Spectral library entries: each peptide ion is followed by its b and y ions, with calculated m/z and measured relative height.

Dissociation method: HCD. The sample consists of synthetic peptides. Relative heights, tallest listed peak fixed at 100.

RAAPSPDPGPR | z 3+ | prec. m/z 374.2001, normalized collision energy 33
175.119  6.8 = y1
213.627  9.2 = y4++
228.146  2.0 = b2
242.137  0.4 = b5++
272.172  3.4 = y2
299.183  35.9 = b3
319.666  1.3 = y6++
329.193  13.2 = y3
396.235  1.2 = b4
426.246  100.0 = y4
483.267  36.4 = b5
541.273  2.5 = y5
638.326  2.0 = y6
695.347  5.8 = b7

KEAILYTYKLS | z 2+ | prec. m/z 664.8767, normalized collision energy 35
106.050  11.5 = y1
219.134  62.3 = y2
258.145  62.2 = b2
329.182  50.9 = b3
347.229  100.0 = y3
410.234  5.5 = b7++
442.266  74.0 = b4
510.292  34.8 = y4
555.350  58.0 = b5
555.813  5.7 = b9++
611.340  26.4 = y5
612.355  28.6 = b10++
718.413  52.7 = b6
774.403  25.2 = y6
819.461  53.0 = b7
887.487  22.5 = y7
982.524  50.1 = b8
1000.571  9.6 = y8
1071.609  17.1 = y9
1110.619  18.0 = b9
1200.651  11.2 = y10

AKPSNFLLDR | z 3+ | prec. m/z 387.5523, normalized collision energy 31
175.119  56.1 = y1
200.139  5.6 = b2
202.119  5.3 = y3++
249.637  0.5 = b5++
290.146  19.8 = y2
323.171  0.7 = b6++
384.224  0.6 = b4
403.230  100.0 = y3
498.267  8.0 = b5
516.314  34.0 = y4
645.336  6.1 = b6
663.382  5.3 = y5
777.425  2.4 = y6
864.457  5.4 = y7
961.510  0.5 = y8

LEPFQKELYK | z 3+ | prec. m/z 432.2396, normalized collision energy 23
147.113  1.9 = y1
243.134  18.8 = b2
310.176  1.2 = y2
340.703  0.4 = y5++
404.732  0.3 = y6++
423.260  0.6 = y3
478.266  2.2 = y7++
526.792  100.0 = y8++
552.303  1.0 = y4
591.314  4.8 = y9++
680.398  1.3 = y5
743.409  1.0 = b6
808.456  2.9 = y6
955.525  1.5 = y7

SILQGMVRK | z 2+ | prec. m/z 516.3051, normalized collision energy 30
147.113  30.1 = y1
201.123  78.2 = b2
303.214  3.5 = y2
314.207  14.8 = b3
359.705  13.8 = y6++
402.282  2.9 = y3
416.247  80.4 = y7++
472.789  5.4 = y8++
499.287  2.5 = b5
533.323  8.4 = y4
590.344  100.0 = y5
718.403  85.0 = y6
831.487  86.3 = y7

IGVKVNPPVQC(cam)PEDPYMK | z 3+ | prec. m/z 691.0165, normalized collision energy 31
147.113  26.1 = y1
171.113  9.7 = b2
278.153  7.9 = y2
354.724  37.9 = b7++
403.250  9.7 = b8++
440.199  18.9 = y7++
538.269  92.4 = y4
596.829  6.4 = b11++
611.388  74.0 = b6
708.440  14.1 = b7
730.831  8.7 = y12++
879.392  100.0 = y7
904.561  32.0 = b9
1032.620  8.0 = b10

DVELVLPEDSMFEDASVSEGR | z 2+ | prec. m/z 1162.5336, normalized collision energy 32
175.119  1.9 = y1
215.103  13.6 = b2
232.140  4.9 = y2
344.145  47.0 = b3
448.215  9.4 = y4
457.229  58.5 = b4
547.283  3.0 = y5
556.298  25.8 = b5
634.315  5.3 = y6
669.382  2.6 = b6
705.353  18.9 = y7
820.380  7.9 = y8
828.346  13.0 = y15++
884.888  8.5 = y16++
949.422  6.2 = y9
1096.491  8.3 = y10
1227.531  2.7 = y11
1314.563  14.8 = y12
1429.590  9.0 = y13
1558.633  4.7 = y14
1655.685  100.0 = y15
1768.769  26.3 = y16
1867.838  5.8 = y17

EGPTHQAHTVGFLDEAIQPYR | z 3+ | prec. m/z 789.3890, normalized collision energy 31
175.119  13.6 = y1
187.071  1.9 = b2
338.182  2.6 = y2
338.692  1.5 = y5++
429.696  20.0 = b8++
435.235  60.4 = y3
480.220  29.6 = b9++
522.231  7.9 = b5
529.754  9.0 = b10++
558.265  44.1 = b11++
563.294  39.6 = y4
631.799  23.3 = b12++
650.289  5.6 = b6
676.378  39.7 = y5
688.341  7.0 = b13++
721.326  9.8 = b7
745.855  15.7 = b14++
747.415  46.7 = y6
810.376  12.4 = b15++
823.420  4.7 = y14++
845.895  12.5 = b16++
876.457  53.5 = y7
902.437  3.9 = b17++
922.968  3.2 = y16++
959.433  4.5 = b9
966.466  3.2 = b18++
991.484  100.0 = y8
991.498  100.0 = y17++
1042.021  1.7 = y18++
1058.501  4.9 = b10
1090.548  1.5 = y19++
1104.568  44.0 = y9
1115.523  4.5 = b11
1251.637  14.2 = y10
1262.591  4.6 = b12
1308.658  59.3 = y11
1407.727  15.4 = y12
1490.702  1.7 = b14
1508.774  5.0 = y13

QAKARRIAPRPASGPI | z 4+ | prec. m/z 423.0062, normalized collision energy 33
132.102  0.1 = y1
200.103  0.1 = b2
229.155  2.3 = y2
286.176  0.1 = y3
356.222  0.7 = b6++
383.576  0.4 = b10+++
412.764  0.1 = b7++
415.927  0.1 = b11+++
439.606  0.6 = b12+++
448.283  0.4 = b8++
454.609  0.2 = y13+++
468.616  5.3 = b13+++
487.623  100.0 = b14+++
496.809  0.1 = b9++
497.307  0.3 = y14+++
519.974  2.3 = b15+++
520.986  1.2 = y15+++
574.860  0.4 = b10++
658.905  0.2 = b12++
702.421  0.1 = b13++
730.931  0.1 = b14++

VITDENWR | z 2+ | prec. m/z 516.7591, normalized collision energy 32
175.119  6.8 = y1
213.160  14.3 = b2
314.207  1.1 = b3
361.198  1.9 = y2
410.683  0.8 = y6++
467.225  0.8 = y7++
475.241  4.9 = y3
604.284  16.5 = y4
719.311  12.6 = y5
820.358  100.0 = y6
933.442  6.7 = y7

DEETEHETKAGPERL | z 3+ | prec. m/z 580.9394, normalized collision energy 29
132.102  1.0 = y1
245.077  56.5 = b2
257.653  7.3 = y4++
286.164  3.4 = y5++
288.203  3.3 = y2
321.682  3.1 = y6++
374.119  13.1 = b3
385.730  7.6 = y7++
417.246  0.9 = y3
436.253  17.6 = y8++
475.167  4.2 = b4
500.775  6.7 = y9++
514.298  14.6 = y4
550.231  3.3 = b9++
569.304  43.0 = y10++
571.320  44.5 = y5
585.749  12.2 = b10++
604.210  1.1 = b5
614.260  5.4 = b11++
633.826  20.7 = y11++
642.357  47.4 = y6
684.349  73.1 = y12++
727.307  2.6 = b13++
741.269  3.7 = b6
748.871  100.0 = y13++
770.452  4.5 = y7
813.392  2.9 = y14++
870.311  8.4 = b7
871.500  6.9 = y8
971.359  7.9 = b8
1000.542  3.0 = y9
1099.454  2.0 = b9
1137.601  0.8 = y10

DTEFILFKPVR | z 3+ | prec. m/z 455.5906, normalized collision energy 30
175.119  20.7 = y1
217.082  30.6 = b2
250.171  6.9 = y4++
323.705  12.5 = y5++
346.124  2.1 = b3
371.240  75.1 = y3
380.247  54.0 = y6++
436.789  52.6 = y7++
499.335  46.2 = y4
510.324  75.9 = y8++
574.845  66.1 = y9++
625.369  6.6 = y10++
646.404  100.0 = y5
759.488  97.9 = y6
872.572  24.3 = y7
1019.640  2.4 = y8

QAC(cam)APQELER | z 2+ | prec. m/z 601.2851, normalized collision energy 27
175.119  5.8 = y1
200.103  11.1 = b2
304.162  4.6 = y2
360.134  8.1 = b3
386.203  29.7 = y6++
417.246  6.2 = y3
421.722  5.1 = y7++
431.171  4.9 = b4
501.737  5.5 = y8++
537.256  1.0 = y9++
546.288  6.6 = y4
674.347  4.5 = y5
771.400  100.0 = y6
842.437  25.1 = y7
1002.467  30.1 = y8
1027.451  0.4 = b9
1073.504  4.6 = y9

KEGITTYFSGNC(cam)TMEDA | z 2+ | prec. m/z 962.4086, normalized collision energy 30
205.082  27.1 = y2
258.145  42.5 = b2
315.166  29.1 = b3
334.124  40.1 = y3
428.250  68.3 = b4
465.165  22.9 = y4
529.298  23.9 = b5
630.346  60.4 = b6
679.806  51.0 = b12++
730.330  30.8 = b13++
793.409  88.7 = b7
940.477  100.0 = b8
1027.510  44.9 = b9
1198.574  55.7 = b11
1358.604  28.3 = b12